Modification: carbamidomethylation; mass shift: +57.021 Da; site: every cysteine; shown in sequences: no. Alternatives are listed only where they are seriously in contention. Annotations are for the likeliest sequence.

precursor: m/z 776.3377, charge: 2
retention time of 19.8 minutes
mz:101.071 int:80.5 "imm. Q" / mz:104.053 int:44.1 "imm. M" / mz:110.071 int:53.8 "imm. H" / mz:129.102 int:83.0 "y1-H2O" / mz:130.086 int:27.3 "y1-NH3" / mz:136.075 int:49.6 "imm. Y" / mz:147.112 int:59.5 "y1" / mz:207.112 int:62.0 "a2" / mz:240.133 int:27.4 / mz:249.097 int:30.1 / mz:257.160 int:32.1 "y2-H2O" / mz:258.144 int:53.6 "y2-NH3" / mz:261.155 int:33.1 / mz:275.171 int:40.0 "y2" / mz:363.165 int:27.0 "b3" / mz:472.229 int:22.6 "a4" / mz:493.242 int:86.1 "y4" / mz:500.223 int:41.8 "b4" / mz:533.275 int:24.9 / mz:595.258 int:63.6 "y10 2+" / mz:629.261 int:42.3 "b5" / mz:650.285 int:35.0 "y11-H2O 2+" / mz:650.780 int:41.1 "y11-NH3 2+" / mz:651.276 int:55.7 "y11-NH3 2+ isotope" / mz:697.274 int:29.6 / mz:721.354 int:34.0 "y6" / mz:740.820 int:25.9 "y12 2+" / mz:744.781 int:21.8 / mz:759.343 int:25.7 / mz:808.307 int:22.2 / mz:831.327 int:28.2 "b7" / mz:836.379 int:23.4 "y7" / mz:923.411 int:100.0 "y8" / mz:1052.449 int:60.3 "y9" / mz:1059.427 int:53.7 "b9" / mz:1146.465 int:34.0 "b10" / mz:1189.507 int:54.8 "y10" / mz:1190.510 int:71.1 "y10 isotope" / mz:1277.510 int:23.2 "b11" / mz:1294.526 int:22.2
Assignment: AYQHESDLDSMQK - 0.99
PTMs: none
Theoretical neutral mass: 1550.6671 Da
Error: -4.0 ppm
Share of listed intensity explained: 86%
Backbone bonds with an ion: 10 of 12
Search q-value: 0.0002
From protein: Tropomyosin-2-like (LOC116295717, A0A6P8I3W1)
Precursor neutral mass: 1550.661 Da

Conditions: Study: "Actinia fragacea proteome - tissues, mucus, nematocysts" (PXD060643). The sample was taken from Actinia fragacea. Recorded for this sample: material: nematocysts; extract: SDT buffer protein extract, trypsin digest. Digested with trypsin. The experiment used Q Exactive HF as its mass spectrometer.